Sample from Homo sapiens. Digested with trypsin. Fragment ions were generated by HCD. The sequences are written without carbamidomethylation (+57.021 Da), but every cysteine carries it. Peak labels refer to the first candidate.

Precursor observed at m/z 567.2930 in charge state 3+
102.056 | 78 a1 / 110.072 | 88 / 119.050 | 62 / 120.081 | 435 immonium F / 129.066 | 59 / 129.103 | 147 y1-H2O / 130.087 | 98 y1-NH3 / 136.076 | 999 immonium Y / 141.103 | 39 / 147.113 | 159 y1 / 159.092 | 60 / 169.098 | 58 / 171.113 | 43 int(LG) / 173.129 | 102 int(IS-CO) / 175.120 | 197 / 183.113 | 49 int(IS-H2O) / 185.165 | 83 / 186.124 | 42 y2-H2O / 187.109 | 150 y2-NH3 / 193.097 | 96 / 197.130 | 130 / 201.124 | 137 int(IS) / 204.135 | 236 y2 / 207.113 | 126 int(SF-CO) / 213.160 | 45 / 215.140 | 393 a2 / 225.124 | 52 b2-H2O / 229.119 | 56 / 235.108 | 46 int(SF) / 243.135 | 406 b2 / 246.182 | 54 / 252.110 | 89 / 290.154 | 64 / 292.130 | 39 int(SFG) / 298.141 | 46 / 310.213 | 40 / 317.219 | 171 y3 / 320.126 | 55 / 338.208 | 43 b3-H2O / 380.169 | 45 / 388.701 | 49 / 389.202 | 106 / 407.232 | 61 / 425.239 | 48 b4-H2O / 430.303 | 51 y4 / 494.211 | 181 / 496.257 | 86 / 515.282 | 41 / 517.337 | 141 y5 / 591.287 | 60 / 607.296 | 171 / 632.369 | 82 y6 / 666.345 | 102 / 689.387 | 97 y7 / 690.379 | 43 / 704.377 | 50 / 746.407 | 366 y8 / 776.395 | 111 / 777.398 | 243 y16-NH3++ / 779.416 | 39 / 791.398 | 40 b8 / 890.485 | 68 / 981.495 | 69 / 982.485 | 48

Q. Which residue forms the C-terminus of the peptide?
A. Lysine (K)

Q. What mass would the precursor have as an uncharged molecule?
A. Subtract 1.00728 from the m/z and multiply the result by 3: 1698.857 Da.

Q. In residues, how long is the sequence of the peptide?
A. Length: 17 residues.

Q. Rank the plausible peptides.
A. EIISFGSGYGGN[+0.9840]SLLGK [0.99]

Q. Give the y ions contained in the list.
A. y1, y2, y3, y4, y5, y6, y7 and y8.

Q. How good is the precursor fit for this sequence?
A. +6.3 ppm, based on a calculated m/z of 567.2894.

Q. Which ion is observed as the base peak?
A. The peak at m/z 136.076 comes from immonium Y, that is, the immonium ion of tyrosine.